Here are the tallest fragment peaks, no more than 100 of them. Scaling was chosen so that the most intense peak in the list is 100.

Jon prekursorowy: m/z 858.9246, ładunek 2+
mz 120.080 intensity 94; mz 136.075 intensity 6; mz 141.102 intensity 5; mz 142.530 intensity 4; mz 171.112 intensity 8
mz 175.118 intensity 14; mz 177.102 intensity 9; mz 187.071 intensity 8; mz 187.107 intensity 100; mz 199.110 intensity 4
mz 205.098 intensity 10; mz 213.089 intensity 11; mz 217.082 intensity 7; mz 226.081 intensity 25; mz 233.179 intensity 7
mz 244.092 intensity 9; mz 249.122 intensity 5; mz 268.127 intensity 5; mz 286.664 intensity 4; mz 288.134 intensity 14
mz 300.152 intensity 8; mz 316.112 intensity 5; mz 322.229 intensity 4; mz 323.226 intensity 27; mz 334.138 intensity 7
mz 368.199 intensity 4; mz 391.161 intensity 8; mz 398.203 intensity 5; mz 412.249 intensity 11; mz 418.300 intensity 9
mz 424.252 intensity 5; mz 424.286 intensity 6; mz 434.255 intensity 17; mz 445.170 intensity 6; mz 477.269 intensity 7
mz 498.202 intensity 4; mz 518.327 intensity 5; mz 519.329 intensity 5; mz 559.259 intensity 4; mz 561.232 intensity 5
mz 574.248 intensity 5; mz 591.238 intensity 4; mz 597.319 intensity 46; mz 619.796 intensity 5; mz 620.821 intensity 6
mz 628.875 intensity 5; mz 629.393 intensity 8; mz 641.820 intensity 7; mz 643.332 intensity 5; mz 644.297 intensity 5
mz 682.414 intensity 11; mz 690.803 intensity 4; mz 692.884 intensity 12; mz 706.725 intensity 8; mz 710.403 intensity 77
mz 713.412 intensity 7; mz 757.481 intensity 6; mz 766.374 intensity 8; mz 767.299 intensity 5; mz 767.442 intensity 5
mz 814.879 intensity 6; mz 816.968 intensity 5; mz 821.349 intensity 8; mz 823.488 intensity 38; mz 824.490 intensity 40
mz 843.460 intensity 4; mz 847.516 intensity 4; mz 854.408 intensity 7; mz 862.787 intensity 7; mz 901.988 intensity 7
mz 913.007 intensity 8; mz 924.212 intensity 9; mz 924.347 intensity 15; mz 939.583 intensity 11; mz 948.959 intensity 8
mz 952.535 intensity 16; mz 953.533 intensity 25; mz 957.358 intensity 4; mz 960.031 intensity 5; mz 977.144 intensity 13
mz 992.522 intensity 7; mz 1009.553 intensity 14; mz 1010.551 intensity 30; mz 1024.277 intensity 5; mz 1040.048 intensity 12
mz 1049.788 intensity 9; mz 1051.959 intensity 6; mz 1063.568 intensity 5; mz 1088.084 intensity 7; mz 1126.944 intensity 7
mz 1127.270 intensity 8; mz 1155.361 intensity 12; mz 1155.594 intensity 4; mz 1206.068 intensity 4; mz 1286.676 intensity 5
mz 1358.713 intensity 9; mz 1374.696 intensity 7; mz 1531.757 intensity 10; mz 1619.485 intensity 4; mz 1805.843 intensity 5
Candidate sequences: {"(tmtpro)-EYIIEGFENMPA": 0.99}
Modified residues: a TMTpro tag on the N-terminus
Chemical formula: C72[13C]7H118N14[15N]2O24S
Calculated monoisotopic mass: 1715.8401 Da
Bonds covered: 8 of 11
Protein: Prostaglandin reductase 1 (PTGR1, Q14914)
Protein positions: 300-311
Observed mass: 1715.835 Da
Specificity: one end was not made by the enzyme
Order taken from the database: E8-M10, P11-A12
Fragment ions:
  187.107 y2 +PA
  561.232 y5 +ENM
  434.255 b1 +(tmtpro)-E
  597.319 b2 +Y
  710.403 b3 +I
  823.488 b4 +I
  952.535 b5 +E
  1009.553 b6 +G
  682.414 a3
  334.138 int. EGF
  391.161 int. FEN
  120.080 imm(F)
  136.075 imm(Y)
  824.490 b4 isotope

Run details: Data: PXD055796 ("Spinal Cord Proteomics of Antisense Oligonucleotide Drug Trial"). The sample was prepared from Homo sapiens. Sample conditions: run type: fraction series; material: spinal cord tissue; extract: high-pH reversed-phase peptide fraction; fraction: 55. The proteins had been digested by trypsin. Acquisition: HCD on Orbitrap Astral.